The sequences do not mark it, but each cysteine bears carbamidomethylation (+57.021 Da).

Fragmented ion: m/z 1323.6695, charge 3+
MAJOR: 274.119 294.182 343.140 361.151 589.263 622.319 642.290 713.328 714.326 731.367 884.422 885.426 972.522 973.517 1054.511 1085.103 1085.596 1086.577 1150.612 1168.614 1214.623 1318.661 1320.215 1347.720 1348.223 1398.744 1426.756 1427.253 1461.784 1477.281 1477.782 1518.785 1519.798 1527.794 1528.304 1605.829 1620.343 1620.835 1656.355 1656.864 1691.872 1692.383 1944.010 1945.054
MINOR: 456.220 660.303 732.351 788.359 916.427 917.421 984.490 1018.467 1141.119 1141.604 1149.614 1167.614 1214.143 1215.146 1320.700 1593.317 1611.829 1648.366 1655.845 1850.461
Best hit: SWSLDAAGQTTGTGPIEEPKPQLSGPPVIAVFDGGVDFK
Confidence: 0.90
Modified residues: none | Calculated monoisotopic mass: 3967.9844 Da | Error: +0.6 ppm | Intensity explained: 24% | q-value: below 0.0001 | Protein: Peptidase, S8A (Subtilisin) subfamily (MXAN_0653, Q1DEK2) | Protein positions: 280-318 | Protein's organism: Myxococcus xanthus | Observed mass: 3967.987 Da
Fragment assignments: y_6 = 622.319 | b_2 = 274.119 | y_2 = 294.182 | y_8 M+1 = 885.426 | y_8 = 884.422 | y_10 = 1054.511 | b_3-H2O = 343.140 | y_30-NH3++ = 1518.785 | b_6-H2O = 642.290 | y_11 M+1 = 1168.614 | b_3 = 361.151 | b_7-H2O = 713.328 | b_5 = 589.263 | y_11 = 1167.614 | y_11-H2O = 1149.614 | b_4-H2O = 456.220 | b_9 = 916.427 | b_6 = 660.303 | b_8 = 788.359

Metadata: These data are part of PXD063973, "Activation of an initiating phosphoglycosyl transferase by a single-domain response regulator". In terms of species, the sample is from Myxococcus xanthus DK 1622. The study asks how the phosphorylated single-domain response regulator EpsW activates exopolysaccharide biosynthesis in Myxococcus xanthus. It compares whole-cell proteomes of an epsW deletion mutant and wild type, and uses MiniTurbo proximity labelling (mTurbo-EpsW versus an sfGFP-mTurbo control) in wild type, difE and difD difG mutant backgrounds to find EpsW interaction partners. Recorded for this sample: strain: DK1622 background; material: cells. Protease: trypsin. Note that the data were acquired on Orbitrap Exploris 480 with HCD fragmentation.